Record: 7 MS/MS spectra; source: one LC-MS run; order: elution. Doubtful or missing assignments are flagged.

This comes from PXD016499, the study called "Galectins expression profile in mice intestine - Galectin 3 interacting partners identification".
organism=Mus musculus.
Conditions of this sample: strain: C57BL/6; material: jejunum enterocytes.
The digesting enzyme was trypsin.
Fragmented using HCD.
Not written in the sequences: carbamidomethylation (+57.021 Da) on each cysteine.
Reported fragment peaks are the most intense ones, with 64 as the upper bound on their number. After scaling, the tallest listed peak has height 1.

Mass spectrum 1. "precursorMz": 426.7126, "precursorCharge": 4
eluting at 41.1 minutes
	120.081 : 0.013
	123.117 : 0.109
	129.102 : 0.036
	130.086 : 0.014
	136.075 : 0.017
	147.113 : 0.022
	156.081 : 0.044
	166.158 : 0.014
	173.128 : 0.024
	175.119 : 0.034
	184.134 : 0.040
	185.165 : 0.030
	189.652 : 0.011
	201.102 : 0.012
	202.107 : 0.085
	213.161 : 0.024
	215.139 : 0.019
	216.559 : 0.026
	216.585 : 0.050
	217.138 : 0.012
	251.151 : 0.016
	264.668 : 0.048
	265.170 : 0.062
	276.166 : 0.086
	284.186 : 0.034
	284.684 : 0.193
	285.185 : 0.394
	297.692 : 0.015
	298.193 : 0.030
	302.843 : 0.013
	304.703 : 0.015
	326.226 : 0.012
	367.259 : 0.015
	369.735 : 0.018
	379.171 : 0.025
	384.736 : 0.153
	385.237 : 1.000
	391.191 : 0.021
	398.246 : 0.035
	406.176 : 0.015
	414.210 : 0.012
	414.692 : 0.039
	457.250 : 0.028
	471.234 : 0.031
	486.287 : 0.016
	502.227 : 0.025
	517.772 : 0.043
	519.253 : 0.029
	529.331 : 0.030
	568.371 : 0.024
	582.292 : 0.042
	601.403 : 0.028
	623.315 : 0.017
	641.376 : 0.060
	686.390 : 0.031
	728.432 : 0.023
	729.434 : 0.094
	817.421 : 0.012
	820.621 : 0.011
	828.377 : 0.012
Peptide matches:
- NPVHN(deam)GHALLMQDTR, probability 75%
- N(deam)PVHNGHALLMQDTR, probability 15%
Explained peaks, taking the likeliest candidate:
	120.081 : 0.013 ?
	123.117 : 0.109 ?
	129.102 : 0.036 ?
	130.086 : 0.014 ?
	136.075 : 0.017 ?
	147.113 : 0.022 ?
	156.081 : 0.044 ?
	166.158 : 0.014 ?
	173.128 : 0.024 ?
	175.119 : 0.034 y1
	184.134 : 0.040 ?
	185.165 : 0.030 ?
	189.652 : 0.011 ?
	201.102 : 0.012 ?
	202.107 : 0.085 ?
	213.161 : 0.024 ?
	215.139 : 0.019 ?
	216.559 : 0.026 ?
	216.585 : 0.050 ?
	217.138 : 0.012 ?
	251.151 : 0.016 ?
	264.668 : 0.048 ?
	265.170 : 0.062 ?
	276.166 : 0.086 y2
	284.186 : 0.034 ?
	284.684 : 0.193 ?
	285.185 : 0.394 ?
	297.692 : 0.015 ?
	298.193 : 0.030 ?
	302.843 : 0.013 ?
	304.703 : 0.015 ?
	326.226 : 0.012 ?
	367.259 : 0.015 ?
	369.735 : 0.018 ?
	379.171 : 0.025 b7^2
	384.736 : 0.153 ?
	385.237 : 1.000 ?
	391.191 : 0.021 y3
	398.246 : 0.035 ?
	406.176 : 0.015 b8-NH3^2
	414.210 : 0.012 ?
	414.692 : 0.039 b8^2
	457.250 : 0.028 ?
	471.234 : 0.031 b9^2
	486.287 : 0.016 ?
	502.227 : 0.025 y4-NH3
	517.772 : 0.043 ?
	519.253 : 0.029 y4
	529.331 : 0.030 ?
	568.371 : 0.024 ?
	582.292 : 0.042 ?
	601.403 : 0.028 ?
	623.315 : 0.017 ?
	641.376 : 0.060 ?
	686.390 : 0.031 ?
	728.432 : 0.023 ?
	729.434 : 0.094 ?
	817.421 : 0.012 ?
	820.621 : 0.011 ?
	828.377 : 0.012 b8

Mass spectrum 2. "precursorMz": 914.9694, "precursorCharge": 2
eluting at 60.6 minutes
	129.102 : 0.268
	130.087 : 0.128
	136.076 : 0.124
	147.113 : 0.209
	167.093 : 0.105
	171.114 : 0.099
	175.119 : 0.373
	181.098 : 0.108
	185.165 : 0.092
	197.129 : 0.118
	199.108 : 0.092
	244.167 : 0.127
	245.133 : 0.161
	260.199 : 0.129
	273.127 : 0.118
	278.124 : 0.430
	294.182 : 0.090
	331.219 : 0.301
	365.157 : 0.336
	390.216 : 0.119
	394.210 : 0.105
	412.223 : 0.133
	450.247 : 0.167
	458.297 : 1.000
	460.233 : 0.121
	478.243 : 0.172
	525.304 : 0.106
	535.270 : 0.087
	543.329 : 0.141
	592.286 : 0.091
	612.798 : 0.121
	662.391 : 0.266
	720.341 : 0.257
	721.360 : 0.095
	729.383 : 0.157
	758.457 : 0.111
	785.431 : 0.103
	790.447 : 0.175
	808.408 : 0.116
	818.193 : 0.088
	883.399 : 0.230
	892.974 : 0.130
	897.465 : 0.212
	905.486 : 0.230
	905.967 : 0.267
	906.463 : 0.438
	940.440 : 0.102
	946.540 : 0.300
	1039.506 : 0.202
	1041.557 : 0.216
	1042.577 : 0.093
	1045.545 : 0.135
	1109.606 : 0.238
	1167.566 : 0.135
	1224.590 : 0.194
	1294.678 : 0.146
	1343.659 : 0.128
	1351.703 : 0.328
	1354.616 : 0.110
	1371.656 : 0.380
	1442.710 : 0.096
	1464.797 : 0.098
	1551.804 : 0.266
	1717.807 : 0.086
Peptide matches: unknown

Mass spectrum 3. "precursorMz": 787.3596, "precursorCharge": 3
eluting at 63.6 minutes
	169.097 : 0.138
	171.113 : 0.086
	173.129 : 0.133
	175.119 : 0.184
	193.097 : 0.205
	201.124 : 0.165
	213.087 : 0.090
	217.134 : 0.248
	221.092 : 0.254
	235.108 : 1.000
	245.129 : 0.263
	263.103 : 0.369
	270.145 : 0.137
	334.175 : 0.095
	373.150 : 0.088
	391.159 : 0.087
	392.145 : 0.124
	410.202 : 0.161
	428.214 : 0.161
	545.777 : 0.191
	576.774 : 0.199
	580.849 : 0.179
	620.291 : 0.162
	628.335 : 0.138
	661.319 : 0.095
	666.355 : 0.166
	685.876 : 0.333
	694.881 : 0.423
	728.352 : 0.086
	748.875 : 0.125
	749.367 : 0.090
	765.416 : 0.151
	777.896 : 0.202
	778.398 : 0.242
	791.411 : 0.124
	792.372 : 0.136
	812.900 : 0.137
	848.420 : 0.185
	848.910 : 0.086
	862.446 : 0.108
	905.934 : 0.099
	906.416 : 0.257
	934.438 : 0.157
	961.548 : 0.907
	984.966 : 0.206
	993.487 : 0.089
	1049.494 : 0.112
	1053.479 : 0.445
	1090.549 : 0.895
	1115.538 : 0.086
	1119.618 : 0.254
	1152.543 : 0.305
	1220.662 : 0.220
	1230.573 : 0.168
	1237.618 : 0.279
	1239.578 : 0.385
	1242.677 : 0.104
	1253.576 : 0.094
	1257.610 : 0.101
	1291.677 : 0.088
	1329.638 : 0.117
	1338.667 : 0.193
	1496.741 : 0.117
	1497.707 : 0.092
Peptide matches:
- DFETGDAGASATFPMQCSALRK, probability 99%
Calculated monoisotopic mass: 2359.0573 Da
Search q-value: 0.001
Explained peaks:
	169.097 : 0.138 ?
	171.113 : 0.086 ?
	173.129 : 0.133 ?
	175.119 : 0.184 ?
	193.097 : 0.205 ?
	201.124 : 0.165 ?
	213.087 : 0.090 ?
	217.134 : 0.248 ?
	221.092 : 0.254 ?
	235.108 : 1.000 a2
	245.129 : 0.263 ?
	263.103 : 0.369 b2
	270.145 : 0.137 ?
	334.175 : 0.095 ?
	373.150 : 0.088 ?
	391.159 : 0.087 ?
	392.145 : 0.124 b3
	410.202 : 0.161 ?
	428.214 : 0.161 ?
	545.777 : 0.191 y9^2
	576.774 : 0.199 ?
	580.849 : 0.179 ?
	620.291 : 0.162 ?
	628.335 : 0.138 ?
	661.319 : 0.095 y11-NH3^2
	666.355 : 0.166 ?
	685.876 : 0.333 ?
	694.881 : 0.423 ?
	728.352 : 0.086 ?
	748.875 : 0.125 y13^2
	749.367 : 0.090 ?
	765.416 : 0.151 ?
	777.896 : 0.202 ?
	778.398 : 0.242 ?
	791.411 : 0.124 ?
	792.372 : 0.136 ?
	812.900 : 0.137 y15^2
	848.420 : 0.185 y16^2
	848.910 : 0.086 ?
	862.446 : 0.108 y7
	905.934 : 0.099 y17^2
	906.416 : 0.257 ?
	934.438 : 0.157 y18^2
	961.548 : 0.907 ?
	984.966 : 0.206 y19^2
	993.487 : 0.089 y8
	1049.494 : 0.112 y20^2
	1053.479 : 0.445 ?
	1090.549 : 0.895 y9
	1115.538 : 0.086 ?
	1119.618 : 0.254 ?
	1152.543 : 0.305 ?
	1220.662 : 0.220 ?
	1230.573 : 0.168 ?
	1237.618 : 0.279 y10
	1239.578 : 0.385 ?
	1242.677 : 0.104 ?
	1253.576 : 0.094 ?
	1257.610 : 0.101 ?
	1291.677 : 0.088 ?
	1329.638 : 0.117 ?
	1338.667 : 0.193 y11
	1496.741 : 0.117 y13
	1497.707 : 0.092 ?

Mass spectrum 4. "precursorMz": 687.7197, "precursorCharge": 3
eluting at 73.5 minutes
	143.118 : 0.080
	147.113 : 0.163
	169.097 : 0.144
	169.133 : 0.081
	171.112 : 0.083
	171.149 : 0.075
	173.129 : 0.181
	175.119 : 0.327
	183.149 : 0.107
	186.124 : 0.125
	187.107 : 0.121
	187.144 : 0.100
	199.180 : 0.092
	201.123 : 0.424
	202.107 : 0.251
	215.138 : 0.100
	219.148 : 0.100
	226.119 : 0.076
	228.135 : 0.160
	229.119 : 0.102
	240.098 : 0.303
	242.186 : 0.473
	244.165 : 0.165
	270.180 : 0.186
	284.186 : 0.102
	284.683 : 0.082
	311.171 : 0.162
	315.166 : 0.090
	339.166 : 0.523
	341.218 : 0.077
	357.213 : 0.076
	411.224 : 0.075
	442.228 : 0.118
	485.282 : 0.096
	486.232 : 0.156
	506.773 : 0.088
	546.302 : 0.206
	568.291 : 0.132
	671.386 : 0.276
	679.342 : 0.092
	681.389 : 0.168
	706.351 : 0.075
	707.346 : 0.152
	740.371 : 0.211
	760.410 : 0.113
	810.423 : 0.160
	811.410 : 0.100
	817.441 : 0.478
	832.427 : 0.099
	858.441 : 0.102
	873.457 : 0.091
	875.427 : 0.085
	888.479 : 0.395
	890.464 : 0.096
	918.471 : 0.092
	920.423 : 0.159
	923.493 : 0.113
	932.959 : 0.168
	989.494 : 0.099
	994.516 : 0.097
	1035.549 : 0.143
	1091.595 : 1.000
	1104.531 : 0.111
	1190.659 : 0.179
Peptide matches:
- K(fo)ISSVQSIVPALEIANAHR, probability 90%
Calculated monoisotopic mass: 2060.1378 Da
Explained peaks:
	143.118 : 0.080 ?
	147.113 : 0.163 ?
	169.097 : 0.144 ?
	169.133 : 0.081 ?
	171.112 : 0.083 ?
	171.149 : 0.075 ?
	173.129 : 0.181 ?
	175.119 : 0.327 y1
	183.149 : 0.107 ?
	186.124 : 0.125 ?
	187.107 : 0.121 ?
	187.144 : 0.100 ?
	199.180 : 0.092 ?
	201.123 : 0.424 ?
	202.107 : 0.251 ?
	215.138 : 0.100 ?
	219.148 : 0.100 ?
	226.119 : 0.076 ?
	228.135 : 0.160 ?
	229.119 : 0.102 ?
	240.098 : 0.303 ?
	242.186 : 0.473 a2
	244.165 : 0.165 ?
	270.180 : 0.186 b2
	284.186 : 0.102 ?
	284.683 : 0.082 ?
	311.171 : 0.162 ?
	315.166 : 0.090 SVQ internal
	339.166 : 0.523 ?
	341.218 : 0.077 ?
	357.213 : 0.076 b3
	411.224 : 0.075 PALE internal
	442.228 : 0.118 ?
	485.282 : 0.096 ?
	486.232 : 0.156 ?
	506.773 : 0.088 ?
	546.302 : 0.206 y10^2
	568.291 : 0.132 y5
	671.386 : 0.276 ?
	679.342 : 0.092 ?
	681.389 : 0.168 y6
	706.351 : 0.075 ?
	707.346 : 0.152 ?
	740.371 : 0.211 ?
	760.410 : 0.113 ?
	810.423 : 0.160 y7
	811.410 : 0.100 ?
	817.441 : 0.478 ?
	832.427 : 0.099 ?
	858.441 : 0.102 ?
	873.457 : 0.091 ?
	875.427 : 0.085 ?
	888.479 : 0.395 ?
	890.464 : 0.096 ?
	918.471 : 0.092 ?
	920.423 : 0.159 ?
	923.493 : 0.113 y8
	932.959 : 0.168 ?
	989.494 : 0.099 ?
	994.516 : 0.097 ?
	1035.549 : 0.143 ?
	1091.595 : 1.000 y10
	1104.531 : 0.111 ?
	1190.659 : 0.179 y11

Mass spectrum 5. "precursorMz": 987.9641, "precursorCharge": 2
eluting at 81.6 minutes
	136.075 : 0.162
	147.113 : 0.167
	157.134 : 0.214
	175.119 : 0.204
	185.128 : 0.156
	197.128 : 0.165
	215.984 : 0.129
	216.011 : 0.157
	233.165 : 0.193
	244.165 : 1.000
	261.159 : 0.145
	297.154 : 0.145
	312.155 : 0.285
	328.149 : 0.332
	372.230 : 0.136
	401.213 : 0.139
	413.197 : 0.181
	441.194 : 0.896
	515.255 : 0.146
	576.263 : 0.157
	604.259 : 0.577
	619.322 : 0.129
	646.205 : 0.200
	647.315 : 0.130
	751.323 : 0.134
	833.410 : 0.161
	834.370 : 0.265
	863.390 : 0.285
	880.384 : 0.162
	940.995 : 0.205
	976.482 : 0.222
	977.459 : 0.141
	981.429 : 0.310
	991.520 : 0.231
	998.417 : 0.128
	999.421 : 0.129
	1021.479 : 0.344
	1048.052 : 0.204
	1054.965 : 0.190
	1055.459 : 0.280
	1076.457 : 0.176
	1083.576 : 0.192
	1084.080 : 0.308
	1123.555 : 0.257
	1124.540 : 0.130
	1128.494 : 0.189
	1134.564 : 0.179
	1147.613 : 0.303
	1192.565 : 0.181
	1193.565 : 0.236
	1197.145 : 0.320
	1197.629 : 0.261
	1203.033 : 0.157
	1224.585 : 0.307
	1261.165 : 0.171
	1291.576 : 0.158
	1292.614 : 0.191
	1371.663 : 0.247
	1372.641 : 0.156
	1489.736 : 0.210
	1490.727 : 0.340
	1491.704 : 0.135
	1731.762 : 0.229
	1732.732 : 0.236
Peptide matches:
- (+26)-IGDEYFTFITDCKDPK, probability 90%
Calculated monoisotopic mass: 1973.9081 Da
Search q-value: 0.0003
Explained peaks:
	136.075 : 0.162 Y immonium
	147.113 : 0.167 y1
	157.134 : 0.214 ?
	175.119 : 0.204 ?
	185.128 : 0.156 ?
	197.128 : 0.165 b2
	215.984 : 0.129 ?
	216.011 : 0.157 ?
	233.165 : 0.193 ?
	244.165 : 1.000 y2
	261.159 : 0.145 ?
	297.154 : 0.145 ?
	312.155 : 0.285 b3
	328.149 : 0.332 ?
	372.230 : 0.136 ?
	401.213 : 0.139 ?
	413.197 : 0.181 ?
	441.194 : 0.896 b4
	515.255 : 0.146 ?
	576.263 : 0.157 a5
	604.259 : 0.577 b5
	619.322 : 0.129 ?
	646.205 : 0.200 ?
	647.315 : 0.130 y5
	751.323 : 0.134 b6
	833.410 : 0.161 ?
	834.370 : 0.265 b7-H2O
	863.390 : 0.285 y7
	880.384 : 0.162 ?
	940.995 : 0.205 ?
	976.482 : 0.222 y8
	977.459 : 0.141 ?
	981.429 : 0.310 b8-H2O
	991.520 : 0.231 ?
	998.417 : 0.128 ?
	999.421 : 0.129 ?
	1021.479 : 0.344 ?
	1048.052 : 0.204 ?
	1054.965 : 0.190 ?
	1055.459 : 0.280 ?
	1076.457 : 0.176 ?
	1083.576 : 0.192 ?
	1084.080 : 0.308 ?
	1123.555 : 0.257 y9
	1124.540 : 0.130 ?
	1128.494 : 0.189 ?
	1134.564 : 0.179 ?
	1147.613 : 0.303 ?
	1192.565 : 0.181 ?
	1193.565 : 0.236 ?
	1197.145 : 0.320 ?
	1197.629 : 0.261 ?
	1203.033 : 0.157 ?
	1224.585 : 0.307 y10
	1261.165 : 0.171 ?
	1291.576 : 0.158 ?
	1292.614 : 0.191 ?
	1371.663 : 0.247 y11
	1372.641 : 0.156 ?
	1489.736 : 0.210 ?
	1490.727 : 0.340 ?
	1491.704 : 0.135 ?
	1731.762 : 0.229 b14
	1732.732 : 0.236 ?

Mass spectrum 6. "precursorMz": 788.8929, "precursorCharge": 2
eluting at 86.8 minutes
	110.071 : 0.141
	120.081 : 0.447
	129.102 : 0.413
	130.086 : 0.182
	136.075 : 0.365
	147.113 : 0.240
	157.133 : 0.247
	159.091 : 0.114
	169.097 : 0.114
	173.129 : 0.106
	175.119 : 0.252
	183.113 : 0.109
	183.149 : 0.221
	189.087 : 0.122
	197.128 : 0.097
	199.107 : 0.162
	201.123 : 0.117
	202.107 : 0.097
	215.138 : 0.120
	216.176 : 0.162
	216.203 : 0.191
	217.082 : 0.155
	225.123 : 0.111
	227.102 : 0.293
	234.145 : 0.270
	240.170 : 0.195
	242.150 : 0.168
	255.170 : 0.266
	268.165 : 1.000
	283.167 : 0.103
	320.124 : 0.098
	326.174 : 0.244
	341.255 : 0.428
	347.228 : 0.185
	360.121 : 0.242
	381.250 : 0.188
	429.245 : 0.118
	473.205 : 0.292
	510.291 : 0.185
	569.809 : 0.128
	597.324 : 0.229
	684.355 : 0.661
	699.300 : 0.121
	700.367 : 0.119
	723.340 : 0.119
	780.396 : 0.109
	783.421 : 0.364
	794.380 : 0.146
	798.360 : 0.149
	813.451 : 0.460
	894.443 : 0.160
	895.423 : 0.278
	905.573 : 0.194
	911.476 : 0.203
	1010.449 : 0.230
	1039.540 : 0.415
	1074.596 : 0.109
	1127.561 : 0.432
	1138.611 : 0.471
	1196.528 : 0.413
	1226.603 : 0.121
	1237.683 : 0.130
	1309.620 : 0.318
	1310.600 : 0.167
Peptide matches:
- (+26)-LQIWDTAGQESFR, probability 85%
Calculated monoisotopic mass: 1575.7682 Da
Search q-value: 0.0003
Explained peaks:
	110.071 : 0.141 ?
	120.081 : 0.447 F immonium
	129.102 : 0.413 ?
	130.086 : 0.182 ?
	136.075 : 0.365 ?
	147.113 : 0.240 ?
	157.133 : 0.247 ?
	159.091 : 0.114 W immonium
	169.097 : 0.114 ?
	173.129 : 0.106 ?
	175.119 : 0.252 y1
	183.113 : 0.109 ?
	183.149 : 0.221 ?
	189.087 : 0.122 ?
	197.128 : 0.097 ?
	199.107 : 0.162 ?
	201.123 : 0.117 ?
	202.107 : 0.097 ?
	215.138 : 0.120 ?
	216.176 : 0.162 ?
	216.203 : 0.191 ?
	217.082 : 0.155 ?
	225.123 : 0.111 ?
	227.102 : 0.293 ?
	234.145 : 0.270 ?
	240.170 : 0.195 a2
	242.150 : 0.168 ?
	255.170 : 0.266 ?
	268.165 : 1.000 b2
	283.167 : 0.103 ?
	320.124 : 0.098 ?
	326.174 : 0.244 ?
	341.255 : 0.428 ?
	347.228 : 0.185 ?
	360.121 : 0.242 ?
	381.250 : 0.188 b3
	429.245 : 0.118 ?
	473.205 : 0.292 ?
	510.291 : 0.185 ?
	569.809 : 0.128 ?
	597.324 : 0.229 ?
	684.355 : 0.661 ?
	699.300 : 0.121 ?
	700.367 : 0.119 ?
	723.340 : 0.119 y6
	780.396 : 0.109 ?
	783.421 : 0.364 ?
	794.380 : 0.146 y7
	798.360 : 0.149 ?
	813.451 : 0.460 ?
	894.443 : 0.160 b8-NH3
	895.423 : 0.278 y8
	905.573 : 0.194 ?
	911.476 : 0.203 b8
	1010.449 : 0.230 y9
	1039.540 : 0.415 ?
	1074.596 : 0.109 ?
	1127.561 : 0.432 ?
	1138.611 : 0.471 ?
	1196.528 : 0.413 y10
	1226.603 : 0.121 ?
	1237.683 : 0.130 ?
	1309.620 : 0.318 y11
	1310.600 : 0.167 ?

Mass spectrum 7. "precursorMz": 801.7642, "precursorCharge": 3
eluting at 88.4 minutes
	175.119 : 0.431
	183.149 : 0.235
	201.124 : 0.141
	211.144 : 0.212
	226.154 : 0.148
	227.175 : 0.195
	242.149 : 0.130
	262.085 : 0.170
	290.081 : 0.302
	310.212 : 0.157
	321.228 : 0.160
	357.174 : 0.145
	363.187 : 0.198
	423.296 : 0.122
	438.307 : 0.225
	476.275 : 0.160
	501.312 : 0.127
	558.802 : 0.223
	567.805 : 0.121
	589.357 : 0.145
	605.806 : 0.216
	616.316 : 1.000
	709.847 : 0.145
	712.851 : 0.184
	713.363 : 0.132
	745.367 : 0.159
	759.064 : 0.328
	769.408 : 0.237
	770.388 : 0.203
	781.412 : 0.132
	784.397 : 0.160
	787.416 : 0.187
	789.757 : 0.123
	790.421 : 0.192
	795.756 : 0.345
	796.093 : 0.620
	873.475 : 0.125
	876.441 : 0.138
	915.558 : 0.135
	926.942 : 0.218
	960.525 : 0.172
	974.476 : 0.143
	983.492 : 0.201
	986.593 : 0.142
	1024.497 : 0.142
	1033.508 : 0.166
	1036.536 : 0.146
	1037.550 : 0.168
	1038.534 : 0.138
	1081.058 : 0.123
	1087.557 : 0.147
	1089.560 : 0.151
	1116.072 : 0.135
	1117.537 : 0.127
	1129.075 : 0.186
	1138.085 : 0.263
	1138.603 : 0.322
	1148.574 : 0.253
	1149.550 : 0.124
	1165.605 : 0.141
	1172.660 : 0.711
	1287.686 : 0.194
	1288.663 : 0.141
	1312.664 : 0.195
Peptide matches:
- KPLVIIAEDVDGEALSTLVLNR with a calcium ion in place of two protons (+37.947 Da); the site is not settled, probability 90%
Explained peaks:
	175.119 : 0.431 y1
	183.149 : 0.235 ?
	201.124 : 0.141 LS internal
	211.144 : 0.212 b4-NH3^2
	226.154 : 0.148 b2
	227.175 : 0.195 II internal
	242.149 : 0.130 ?
	262.085 : 0.170 ?
	290.081 : 0.302 ?
	310.212 : 0.157 PLV internal
	321.228 : 0.160 b3-H2O
	357.174 : 0.145 ?
	363.187 : 0.198 ?
	423.296 : 0.122 PLVI internal
	438.307 : 0.225 b4
	476.275 : 0.160 ?
	501.312 : 0.127 y4
	558.802 : 0.223 b10^2
	567.805 : 0.121 ?
	589.357 : 0.145 ?
	605.806 : 0.216 ?
	616.316 : 1.000 b11^2
	709.847 : 0.145 ?
	712.851 : 0.184 ?
	713.363 : 0.132 ?
	745.367 : 0.159 ?
	759.064 : 0.328 y21^3
	769.408 : 0.237 ?
	770.388 : 0.203 ?
	781.412 : 0.132 ?
	784.397 : 0.160 ?
	787.416 : 0.187 ?
	789.757 : 0.123 ?
	790.421 : 0.192 ?
	795.756 : 0.345 prec-H2O^3
	796.093 : 0.620 prec-NH3^3
	873.475 : 0.125 ?
	876.441 : 0.138 ?
	915.558 : 0.135 y8
	926.942 : 0.218 y17^2
	960.525 : 0.172 ?
	974.476 : 0.143 y18-H2O^2
	983.492 : 0.201 y18^2
	986.593 : 0.142 y9
	1024.497 : 0.142 y19-NH3^2
	1033.508 : 0.166 ?
	1036.536 : 0.146 ?
	1037.550 : 0.168 ?
	1038.534 : 0.138 ?
	1081.058 : 0.123 y20-NH3^2
	1087.557 : 0.147 ?
	1089.560 : 0.151 y20^2
	1116.072 : 0.135 ?
	1117.537 : 0.127 ?
	1129.075 : 0.186 y21-H2O^2
	1138.085 : 0.263 y21^2
	1138.603 : 0.322 ?
	1148.574 : 0.253 ?
	1149.550 : 0.124 ?
	1165.605 : 0.141 ?
	1172.660 : 0.711 y11
	1287.686 : 0.194 y12
	1288.663 : 0.141 b12
	1312.664 : 0.195 ?